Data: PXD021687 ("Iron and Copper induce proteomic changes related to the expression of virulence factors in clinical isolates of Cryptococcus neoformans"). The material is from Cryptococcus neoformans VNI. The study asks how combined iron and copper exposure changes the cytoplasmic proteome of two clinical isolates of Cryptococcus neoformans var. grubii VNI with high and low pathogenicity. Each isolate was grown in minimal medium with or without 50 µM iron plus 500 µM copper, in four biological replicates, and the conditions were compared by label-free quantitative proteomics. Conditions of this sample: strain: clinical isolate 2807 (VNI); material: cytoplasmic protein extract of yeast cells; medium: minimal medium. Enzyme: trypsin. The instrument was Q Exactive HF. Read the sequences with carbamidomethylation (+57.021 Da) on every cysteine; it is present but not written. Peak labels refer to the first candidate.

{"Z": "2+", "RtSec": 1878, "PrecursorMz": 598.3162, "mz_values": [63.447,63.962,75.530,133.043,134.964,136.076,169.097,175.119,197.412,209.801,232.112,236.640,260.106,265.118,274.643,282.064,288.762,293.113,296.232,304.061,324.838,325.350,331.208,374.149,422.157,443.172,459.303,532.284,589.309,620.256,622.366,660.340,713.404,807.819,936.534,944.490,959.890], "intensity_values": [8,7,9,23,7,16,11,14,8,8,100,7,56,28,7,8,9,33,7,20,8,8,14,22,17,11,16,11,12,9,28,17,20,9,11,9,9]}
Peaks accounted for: 232.112 (a2), 260.106 (b2), 622.366 (y5), 133.043 (a1), 374.149 (b3), 136.076 (imm(Y)), 459.303 (y4), 331.208 (y3), 175.119 (y1), 589.309 (precursor-H2O²⁺), 443.172 (b4-H2O)
Best hit: CVNSIYKGVR
Match confidence: firm
Modified residues: only the fixed ones | Theoretical neutral mass: 1194.6179 Da | Bonds covered: 6 of 9 | Precursor neutral mass: 1194.618 Da